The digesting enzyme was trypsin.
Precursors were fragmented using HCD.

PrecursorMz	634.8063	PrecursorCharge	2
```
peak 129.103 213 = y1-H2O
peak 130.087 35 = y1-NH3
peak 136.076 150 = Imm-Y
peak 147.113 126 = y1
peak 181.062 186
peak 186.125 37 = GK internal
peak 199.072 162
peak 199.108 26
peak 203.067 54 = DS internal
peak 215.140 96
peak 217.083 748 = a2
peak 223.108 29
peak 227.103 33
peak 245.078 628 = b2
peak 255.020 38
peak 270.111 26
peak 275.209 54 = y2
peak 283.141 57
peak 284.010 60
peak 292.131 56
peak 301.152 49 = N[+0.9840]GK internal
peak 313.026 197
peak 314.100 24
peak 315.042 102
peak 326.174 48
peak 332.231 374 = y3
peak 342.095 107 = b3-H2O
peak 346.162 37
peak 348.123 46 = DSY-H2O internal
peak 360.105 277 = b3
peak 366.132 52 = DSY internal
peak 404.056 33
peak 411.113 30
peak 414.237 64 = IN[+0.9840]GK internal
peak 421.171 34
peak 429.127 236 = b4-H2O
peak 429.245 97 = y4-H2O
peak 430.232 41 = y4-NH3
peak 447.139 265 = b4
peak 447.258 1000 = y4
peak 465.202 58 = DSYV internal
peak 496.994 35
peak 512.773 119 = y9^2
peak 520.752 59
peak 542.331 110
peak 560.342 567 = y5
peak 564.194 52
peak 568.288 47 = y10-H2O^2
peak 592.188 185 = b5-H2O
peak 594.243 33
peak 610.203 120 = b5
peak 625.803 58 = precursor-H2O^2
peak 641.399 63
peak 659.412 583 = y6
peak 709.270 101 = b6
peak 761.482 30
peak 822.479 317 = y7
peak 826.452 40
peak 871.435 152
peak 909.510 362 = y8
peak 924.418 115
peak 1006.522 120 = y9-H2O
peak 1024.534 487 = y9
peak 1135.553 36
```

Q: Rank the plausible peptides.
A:
#1 DEDSYVIN[+0.9840]GKK (near certain, 99%)